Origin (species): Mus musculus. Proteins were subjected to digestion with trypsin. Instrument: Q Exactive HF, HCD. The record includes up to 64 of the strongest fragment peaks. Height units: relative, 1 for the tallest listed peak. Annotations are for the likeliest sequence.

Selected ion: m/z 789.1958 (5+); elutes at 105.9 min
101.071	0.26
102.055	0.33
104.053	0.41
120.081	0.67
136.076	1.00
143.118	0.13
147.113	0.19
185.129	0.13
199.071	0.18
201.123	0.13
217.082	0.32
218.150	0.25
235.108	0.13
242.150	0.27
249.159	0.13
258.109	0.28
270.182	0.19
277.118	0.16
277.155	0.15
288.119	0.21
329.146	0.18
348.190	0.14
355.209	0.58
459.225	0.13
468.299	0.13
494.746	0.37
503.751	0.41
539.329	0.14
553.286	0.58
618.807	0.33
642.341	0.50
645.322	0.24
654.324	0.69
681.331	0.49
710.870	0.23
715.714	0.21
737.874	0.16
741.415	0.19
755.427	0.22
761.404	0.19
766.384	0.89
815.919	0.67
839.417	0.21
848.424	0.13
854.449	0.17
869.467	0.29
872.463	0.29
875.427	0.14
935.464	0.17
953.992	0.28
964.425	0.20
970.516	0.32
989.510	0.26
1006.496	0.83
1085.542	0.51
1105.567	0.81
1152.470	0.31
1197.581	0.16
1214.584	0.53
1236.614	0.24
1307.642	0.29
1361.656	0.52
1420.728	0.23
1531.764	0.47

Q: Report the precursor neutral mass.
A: From (m/z − 1.00728) × 5 we get 3940.943 Da.

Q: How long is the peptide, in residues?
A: It has 36 residues.

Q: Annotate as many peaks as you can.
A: y1 +K at 147.113, y2 +A at 218.150, y3 +H at 355.209, y5 +AI at 539.329, y6 +C at 642.341, y7 +L at 755.427, y8 +N at 869.467, y9 +T at 970.516, y10 +D at 1085.542, y11 +E at 1214.584, y12 +F at 1361.656, y12++ at 681.331, y13++ +L at 737.874, y14 +G at 1531.764, y14++ at 766.384, y15++ +V at 815.919, y16++ +L at 872.463, y17++ +Y at 953.992, y18++ +A at 989.510, y22++ at 1197.581, b2 +TD at 217.082, b7 at 848.424, b8 +S at 935.464, b9 +A at 1006.496, b9++ at 503.751, b10 +V at 1105.567, b10++ at 553.286, b11 +M at 1236.614, b11++ at 618.807, b12 +A at 1307.642, b12++ at 654.324, b13 +L at 1420.728, b13++ at 710.870, b15++ +QE at 839.417, y2-NH3 at 201.123, b2-H2O at 199.071, b8-H2O++ at 459.225, b9-H2O++ at 494.746, b12-H2O++ at 645.322, internal AL at 185.129, internal AY at 235.108, internal LQ at 242.150, internal YL-CO at 249.159, internal QE at 258.109, internal LVG at 270.182, internal FE at 277.118, internal YL at 277.155, internal EAS at 288.119, internal QEA at 329.146, internal AYL at 348.190, immonium Q at 101.071, immonium E at 102.055, immonium M at 104.053, immonium F at 120.081, immonium Y at 136.076

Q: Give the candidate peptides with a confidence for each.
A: TDLRFQSSAVMALQEASEAYLVGLFEDTNLCAIHAK, high, 99%

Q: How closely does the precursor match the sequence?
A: Calculated m/z 789.1941 implies an error of +2.2 ppm.

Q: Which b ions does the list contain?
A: b2, b7, b8, b9, b10, b11, b12, b13 and b15.

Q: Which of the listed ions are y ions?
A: y1, y2, y3, y5, y6, y7, y8, y9, y10, y11, y12, y13, y14, y15, y16, y17, y18 and y22.